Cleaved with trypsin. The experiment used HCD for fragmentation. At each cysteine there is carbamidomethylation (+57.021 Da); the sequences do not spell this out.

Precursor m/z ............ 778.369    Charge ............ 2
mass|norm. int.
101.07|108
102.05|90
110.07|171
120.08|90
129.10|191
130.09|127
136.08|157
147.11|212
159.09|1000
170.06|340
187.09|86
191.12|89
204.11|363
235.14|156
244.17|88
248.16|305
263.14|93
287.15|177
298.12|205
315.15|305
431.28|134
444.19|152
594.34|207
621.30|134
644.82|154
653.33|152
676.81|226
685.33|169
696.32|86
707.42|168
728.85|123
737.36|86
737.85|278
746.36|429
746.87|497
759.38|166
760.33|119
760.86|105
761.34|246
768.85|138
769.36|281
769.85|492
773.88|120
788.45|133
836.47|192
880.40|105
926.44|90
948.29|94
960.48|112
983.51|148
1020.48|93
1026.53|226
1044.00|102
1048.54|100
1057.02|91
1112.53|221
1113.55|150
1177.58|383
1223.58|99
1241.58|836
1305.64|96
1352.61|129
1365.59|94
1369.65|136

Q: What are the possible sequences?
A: WQEEM[Oxidation]ELYRQK
Match confidence: 90%

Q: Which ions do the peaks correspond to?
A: Imm-Q at 101.07 | Imm-E at 102.05 | y1-H2O+ at 129.10 | y1-NH3+ at 130.09 | Imm-Y at 136.08 | y1+ at 147.11 | Imm-W at 159.09 | a2+ at 287.15 | b2-NH3+ at 298.12 | b2+ at 315.15 | y3+ at 431.28 | b3+ at 444.19 | y4+ at 594.34 | y9++ at 621.30 | y10-CH4SO++ at 653.33 | y10-NH3++ at 676.81 | y10++ at 685.33 | y5+ at 707.42 | prec-CH4SO++ at 746.36 | prec-CH4SO++ 13C at 746.87 | prec-H2O++ at 769.36 | prec-NH3++ at 769.85 | y6+ at 836.47 | y7+ at 983.51 | y8-CH4SO+ at 1048.54 | y9-CH4SO+ at 1177.58 | y9-H2O+ at 1223.58 | y9+ at 1241.58 | y10-NH3+ at 1352.61 | y10+ at 1369.65